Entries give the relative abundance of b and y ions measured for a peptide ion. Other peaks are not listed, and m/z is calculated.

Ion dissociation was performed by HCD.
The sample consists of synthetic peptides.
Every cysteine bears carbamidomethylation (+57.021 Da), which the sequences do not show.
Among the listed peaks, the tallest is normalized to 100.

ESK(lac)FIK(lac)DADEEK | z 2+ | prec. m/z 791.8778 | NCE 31
147.113 43 y_1
217.082 10 b_2
276.155 13 y_2
405.198 15 y_3
417.198 63 b_3
453.706 2 y_7++
510.248 11 y_8++
520.225 17 y_4
532.269 2 b_8++
564.266 5 b_4
583.782 4 y_9++
591.262 46 y_5
677.350 14 b_5
683.840 3 y_10++
706.289 61 y_6
906.405 100 y_7
1019.489 79 y_8
1166.558 52 y_9

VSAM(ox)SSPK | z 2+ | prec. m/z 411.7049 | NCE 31
147.113 4 y_1
187.108 25 b_2
244.166 12 y_2
258.145 1 b_3
283.136 2 y_5++
318.655 5 y_6++
331.198 4 y_3
362.171 7 y_7++
405.180 3 b_4
418.230 9 y_4
565.265 10 y_5
579.244 1 b_6
636.302 41 y_6
723.334 100 y_7

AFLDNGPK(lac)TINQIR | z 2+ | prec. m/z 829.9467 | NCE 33
175.119 28 y_1
219.113 56 b_2
288.203 16 y_2
332.197 7 b_3
416.262 15 y_3
447.224 6 b_4
472.780 1 y_7++
521.306 36 y_8++
530.305 51 y_4
549.817 7 y_9++
561.267 2 b_5
606.838 4 y_10++
618.288 4 b_6
643.389 43 y_5
744.436 70 y_6
944.552 16 y_7
1041.605 100 y_8
1098.627 94 y_9
1212.670 45 y_10
1327.696 50 y_11
1440.781 11 y_12

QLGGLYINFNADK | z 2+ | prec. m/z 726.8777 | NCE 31
147.113 93 y_1
242.150 56 b_2
262.140 87 y_2
299.171 20 b_3
333.177 40 y_3
356.193 14 b_4
411.211 4 y_7++
447.220 50 y_4
469.277 3 b_5
492.743 6 y_8++
594.288 30 y_5
662.848 1 y_12++
708.331 97 y_6
745.424 2 b_7
821.415 99 y_7
984.479 100 y_8
1097.563 13 y_9
1120.579 3 b_10
1211.605 96 y_11
1324.690 2 y_12

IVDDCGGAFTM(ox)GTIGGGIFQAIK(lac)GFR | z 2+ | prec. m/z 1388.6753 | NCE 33
175.119 39 y_1
213.160 12 b_2
379.209 51 y_3
579.325 71 y_4
692.409 30 y_5
763.446 26 y_6
891.505 33 y_7
1038.573 40 y_8
1265.700 29 y_11
1322.722 100 y_12
1435.806 29 y_13
1593.875 26 y_15

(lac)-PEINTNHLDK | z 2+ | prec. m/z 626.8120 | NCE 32
147.113 10 y_1
170.081 32 b_1
262.140 11 y_2
299.124 24 b_2
375.224 4 y_3
412.208 4 b_3
421.212 1 y_7++
477.754 2 y_8++
496.246 1 b_8++
512.283 4 y_4
526.251 2 b_4
553.759 1 b_9++
626.326 100 y_5
727.373 7 y_6
741.341 1 b_6
841.416 15 y_7
878.400 2 b_7
954.500 9 y_8
991.484 2 b_8
1083.543 4 y_9
1106.511 1 b_9

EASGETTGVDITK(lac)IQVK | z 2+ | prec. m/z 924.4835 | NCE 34
147.113 22 y_1
201.087 26 b_2
246.181 26 y_2
288.119 19 b_3
374.240 52 y_3
474.183 13 b_5
487.324 50 y_4
687.440 44 y_5
788.488 71 y_6
901.572 33 y_7
1016.599 100 y_8
1115.667 35 y_9
1172.688 75 y_10
1273.736 54 y_11
1374.784 66 y_12

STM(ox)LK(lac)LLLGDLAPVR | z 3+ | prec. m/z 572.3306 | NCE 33
175.119 15 y_1
186.124 6 y_3++
189.087 3 b_2
325.165 5 b_5++
336.122 9 b_3
371.240 38 y_3
381.707 2 b_6++
442.277 45 y_4
449.206 14 b_4
555.361 48 y_5
649.323 25 b_5
670.388 22 y_6
727.410 100 y_7
762.407 27 b_6
840.494 39 y_8
875.491 12 b_7
953.578 5 y_9

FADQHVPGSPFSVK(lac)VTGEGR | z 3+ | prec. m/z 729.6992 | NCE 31
175.119 56 y_1
219.113 4 b_2
232.140 15 y_2
260.130 1 y_5++
309.664 1 y_6++
361.183 5 y_3
409.722 4 y_7++
418.204 34 y_4
459.256 5 y_8++
470.220 25 b_9++
502.772 6 y_9++
518.746 6 b_10++
519.252 93 y_5
599.257 27 b_5
618.321 100 y_6
635.796 1 b_12++
685.330 4 b_13++
698.326 77 b_6
818.437 61 y_7
852.400 2 b_8
885.446 1 b_16++
917.505 39 y_8
939.432 17 b_9
978.479 2 b_18++
1004.537 37 y_9
1151.605 7 y_10
1183.553 5 b_11
1248.658 3 y_11
1369.654 4 b_13
1489.765 6 y_14

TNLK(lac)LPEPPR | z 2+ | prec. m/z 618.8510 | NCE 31
175.119 39 y_1
216.098 51 b_2
329.182 17 b_3
369.224 36 y_3
434.742 3 b_7++
529.298 19 b_4
595.320 100 y_5
642.382 6 b_5
708.404 43 y_6
908.520 20 y_7
965.530 1 b_8
1021.604 11 y_8

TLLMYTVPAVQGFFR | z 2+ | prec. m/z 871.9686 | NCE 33
175.119 9 y_1
215.139 34 b_2
322.187 1 y_2
328.223 24 b_3
459.264 3 b_4
461.251 2 y_8++
526.277 3 y_4
654.336 3 y_5
753.404 2 y_6
824.441 2 y_7
921.494 100 y_8
1020.562 14 y_9
1121.610 34 y_10
1284.674 28 y_11
1415.714 15 y_12
1528.798 3 y_13

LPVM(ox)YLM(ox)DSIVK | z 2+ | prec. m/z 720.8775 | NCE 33
147.113 100 y_1
211.144 49 b_2
246.181 45 y_2
310.213 31 b_3
446.297 25 y_4
664.335 42 y_11++
821.444 19 y_7
984.507 38 y_8
1131.542 40 y_9